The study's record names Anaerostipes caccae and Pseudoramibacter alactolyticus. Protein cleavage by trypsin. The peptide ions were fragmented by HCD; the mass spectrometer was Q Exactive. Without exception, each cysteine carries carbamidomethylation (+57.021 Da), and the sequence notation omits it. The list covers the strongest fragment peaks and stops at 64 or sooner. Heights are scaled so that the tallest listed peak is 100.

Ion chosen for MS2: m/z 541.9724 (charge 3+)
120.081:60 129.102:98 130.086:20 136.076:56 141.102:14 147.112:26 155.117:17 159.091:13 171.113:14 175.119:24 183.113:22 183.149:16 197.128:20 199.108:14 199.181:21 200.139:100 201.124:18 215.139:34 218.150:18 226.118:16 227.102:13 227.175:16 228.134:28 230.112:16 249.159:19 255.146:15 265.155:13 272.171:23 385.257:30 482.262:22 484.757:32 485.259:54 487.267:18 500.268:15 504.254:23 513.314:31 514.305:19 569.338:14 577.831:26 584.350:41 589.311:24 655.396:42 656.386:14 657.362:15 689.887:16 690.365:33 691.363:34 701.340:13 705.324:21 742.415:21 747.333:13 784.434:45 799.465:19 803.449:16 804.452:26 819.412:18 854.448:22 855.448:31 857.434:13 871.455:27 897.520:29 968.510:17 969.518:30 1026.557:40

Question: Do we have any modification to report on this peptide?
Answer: No modifications to list.

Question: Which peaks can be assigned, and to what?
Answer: 175.119 = y1, 272.171 = y2, 385.257 = y3, 513.314 = y4, 584.350 = y5, 655.396 = y6, 784.434 = y7, 897.520 = y8, 1026.557 = y9, 577.831 = y10 2+, 228.134 = b2, 969.518 = b8, 485.259 = b8 2+, 255.146 = y2-NH3, 689.887 = y12-H2O 2+, 200.139 = a2, 500.268 = internal EIKE

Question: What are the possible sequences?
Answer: {"NIEIKELEAAQLPR": "90%"}
Another precursor seems to contribute: IPEFLTYAK (2+), giving 147.112 = y1, 218.150 = y2, 482.262 = y4, 742.415 = y6, 871.455 = y7, 968.510 = y8